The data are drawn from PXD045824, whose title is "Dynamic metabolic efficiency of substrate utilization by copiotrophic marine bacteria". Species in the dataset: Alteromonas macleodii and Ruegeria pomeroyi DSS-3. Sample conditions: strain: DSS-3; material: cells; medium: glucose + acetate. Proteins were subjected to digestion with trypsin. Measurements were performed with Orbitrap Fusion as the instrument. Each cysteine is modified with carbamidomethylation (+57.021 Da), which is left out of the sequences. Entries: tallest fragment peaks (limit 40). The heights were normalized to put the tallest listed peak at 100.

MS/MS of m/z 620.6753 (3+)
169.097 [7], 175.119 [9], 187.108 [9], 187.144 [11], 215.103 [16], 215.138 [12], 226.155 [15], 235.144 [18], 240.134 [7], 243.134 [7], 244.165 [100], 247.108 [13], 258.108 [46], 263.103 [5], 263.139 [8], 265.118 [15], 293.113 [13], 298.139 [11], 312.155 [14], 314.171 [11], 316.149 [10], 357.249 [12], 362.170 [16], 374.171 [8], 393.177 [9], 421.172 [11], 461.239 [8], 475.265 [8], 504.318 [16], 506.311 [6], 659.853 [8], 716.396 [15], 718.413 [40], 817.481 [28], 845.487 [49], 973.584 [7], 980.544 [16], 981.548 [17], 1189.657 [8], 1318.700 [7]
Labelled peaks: y1+ 175.12; y4+ 506.31; y7+ 845.49; y8+ 973.58; y10+ 1189.66; y11+ 1318.70; y11++ 659.85; y12++ 716.40; b2+ 215.10; b3+ 316.15; b3-H2O+ 298.14; a2+ 187.11; internal EIFA 461.24
First choice: VDTIIESEKPLEIFAR
Reliability: high
PTMs: none; Chemical formula: C84H138N20O27; Theoretical neutral mass: 1859.0040 Da; Precursor mass error: +0.0 ppm; Matched intensity: 25%; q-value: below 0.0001; Source protein: Uncharacterized protein (SPO3814, Q5LLV7); Position in protein: 167-182; Observed mass: 1859.004 Da; Residues whose order the peaks leave open: V1-D2, S7-E8, P10-E12, I13-A15
Another precursor seems to contribute: GAEYVVDFLPK, 2+, precursor 619.33. Ions: y2+ 244.17; b3+ 258.11; y3+ 357.25; b4+ 421.17; y4+ 504.32; y6+ 718.41; y7+ 817.48; y8+ 980.54